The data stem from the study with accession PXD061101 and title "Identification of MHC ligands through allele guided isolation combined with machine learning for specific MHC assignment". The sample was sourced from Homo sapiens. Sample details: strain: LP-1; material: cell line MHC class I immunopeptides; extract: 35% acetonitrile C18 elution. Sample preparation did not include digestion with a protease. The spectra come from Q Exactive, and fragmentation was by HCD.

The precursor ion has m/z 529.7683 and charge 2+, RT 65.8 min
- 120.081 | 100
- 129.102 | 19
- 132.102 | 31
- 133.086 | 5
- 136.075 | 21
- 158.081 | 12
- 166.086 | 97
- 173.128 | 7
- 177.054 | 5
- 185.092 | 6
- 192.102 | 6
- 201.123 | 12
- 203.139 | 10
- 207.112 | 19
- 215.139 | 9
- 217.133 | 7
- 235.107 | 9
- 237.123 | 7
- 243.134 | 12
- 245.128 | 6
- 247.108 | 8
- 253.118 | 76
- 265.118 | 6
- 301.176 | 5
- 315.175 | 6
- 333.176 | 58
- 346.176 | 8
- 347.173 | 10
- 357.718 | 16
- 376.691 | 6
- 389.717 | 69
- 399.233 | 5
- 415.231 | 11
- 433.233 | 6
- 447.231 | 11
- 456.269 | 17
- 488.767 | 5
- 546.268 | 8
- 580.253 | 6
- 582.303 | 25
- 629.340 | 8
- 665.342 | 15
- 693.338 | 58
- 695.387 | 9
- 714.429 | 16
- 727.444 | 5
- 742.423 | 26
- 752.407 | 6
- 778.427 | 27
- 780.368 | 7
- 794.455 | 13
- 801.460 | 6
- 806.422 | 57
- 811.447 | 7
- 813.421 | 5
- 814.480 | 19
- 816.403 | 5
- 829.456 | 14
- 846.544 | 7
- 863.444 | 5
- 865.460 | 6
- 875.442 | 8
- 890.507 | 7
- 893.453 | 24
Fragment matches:
mz,ion
166.09,y1
253.12,y2
816.40,y6
243.13,b2
399.23,b3
546.27,b4
693.34,b5
347.17,b5(2+)
806.42,b6
893.45,b7
447.23,b7(2+)
235.11,y2-H2O
752.41,y6-CH4SO
629.34,b5-CH4SO
742.42,b6-CH4SO
829.46,b7-CH4SO
875.44,b7-H2O
215.14,a2
665.34,a5
778.43,a6
865.46,a7
173.13,int. LS-CO
201.12,int. LS
580.25,int. ERM[Oxidation]F
120.08,imm F
Proposed peptide: LERM[Oxidation]FLSF, confident
Chemical formula: C49H75N11O13S | Explained intensity: 55% | Bond coverage: 6 of 7 | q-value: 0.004 | Order taken from the database: L1-E2